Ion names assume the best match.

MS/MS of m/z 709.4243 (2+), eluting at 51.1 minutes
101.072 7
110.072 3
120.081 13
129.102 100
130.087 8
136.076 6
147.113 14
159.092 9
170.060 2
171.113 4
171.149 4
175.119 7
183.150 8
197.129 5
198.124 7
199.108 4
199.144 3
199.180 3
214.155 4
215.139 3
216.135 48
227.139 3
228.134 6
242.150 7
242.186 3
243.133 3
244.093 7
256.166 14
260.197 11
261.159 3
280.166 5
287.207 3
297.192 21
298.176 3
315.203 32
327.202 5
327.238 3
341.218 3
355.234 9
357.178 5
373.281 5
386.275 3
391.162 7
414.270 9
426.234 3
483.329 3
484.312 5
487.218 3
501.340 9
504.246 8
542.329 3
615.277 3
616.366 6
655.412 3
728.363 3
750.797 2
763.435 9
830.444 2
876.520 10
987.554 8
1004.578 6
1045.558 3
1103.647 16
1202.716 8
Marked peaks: y1 147.113, y2 260.197, y3 373.281, y4 501.340, y5 616.366, y6 763.435, y7 876.520, y8 1004.578, y9 1103.647, y10 1202.716, b2 216.135, b3 315.203, b4 414.270, b5 542.329, b6 655.412, b9 1045.558, y1-18 129.102, y1-17 130.087, y2-18 242.186, y4-18 483.329, y4-17 484.312, y8-17 987.554, b2-18 198.124, b2-17 199.108, b3-18 297.192, b3-17 298.176, a3 287.207, a4 386.275, int VV-28 171.149, int VV 199.144, int QL-28 214.155, int VQ 228.134, int QL 242.150, int DQ 244.093, int LF 261.159, int VVQ 327.202, int KVV 327.238, int VQL 341.218, int QLL 355.234, int DQL 357.178, int FDQ 391.162, int QLFD 504.246, Imm-Q 101.072, Imm-F 120.081
Match: SKVVQLFDQLLK (99%)
Modified residues: none | Elemental formula: C66H112N16O18 | Calculated mass: 1416.8341 Da | Matched intensity: 83% | Backbone bonds with an ion: 10 of 11 | Stretches of unproven order: S1-K2

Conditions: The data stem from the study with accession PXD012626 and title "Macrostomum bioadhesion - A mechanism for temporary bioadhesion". The analysed material came from Macrostomum lignano. Conditions of this sample: strain: DV1. The proteins underwent trypsin digestion. The instrument in this experiment was Q Exactive; ions were fragmented by HCD.